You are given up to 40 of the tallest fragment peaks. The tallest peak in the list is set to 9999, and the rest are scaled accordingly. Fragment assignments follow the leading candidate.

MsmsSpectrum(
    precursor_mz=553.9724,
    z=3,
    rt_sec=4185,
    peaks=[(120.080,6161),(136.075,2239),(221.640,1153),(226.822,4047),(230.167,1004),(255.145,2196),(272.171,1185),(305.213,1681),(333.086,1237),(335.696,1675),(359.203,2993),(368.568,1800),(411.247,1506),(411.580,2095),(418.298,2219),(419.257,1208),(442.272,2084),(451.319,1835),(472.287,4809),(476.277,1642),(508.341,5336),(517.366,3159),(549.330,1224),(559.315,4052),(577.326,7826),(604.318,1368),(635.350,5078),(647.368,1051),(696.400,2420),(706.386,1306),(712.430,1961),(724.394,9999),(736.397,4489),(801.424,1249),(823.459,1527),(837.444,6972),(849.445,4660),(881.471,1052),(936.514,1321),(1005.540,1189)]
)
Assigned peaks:
y2	272.171
y3	359.203
y4	472.287
y5	635.350
y6	736.397
y7	837.444
y8	936.514
b1	419.257
b2	476.277
b3	577.326
b4	724.394
b5	823.459
y2-NH3	255.145
b3-H2O	559.315
b4-H2O	706.386
a3	549.330
a4	696.400
imm F	120.080
imm Y	136.075
intact tag	305.213
Likeliest peptide: (+304.21)-NGTFVTTYLSPR (99%)
Mods: a TMTpro tag on the N-terminus | Mass error: +0.1 ppm | Explained intensity: 63% | Backbone bonds with an ion: 10 of 11 | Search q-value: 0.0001 | Precursor neutral mass: 1658.895 Da

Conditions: Proteins were digested with trypsin. The instrument used was Orbitrap Fusion Lumos.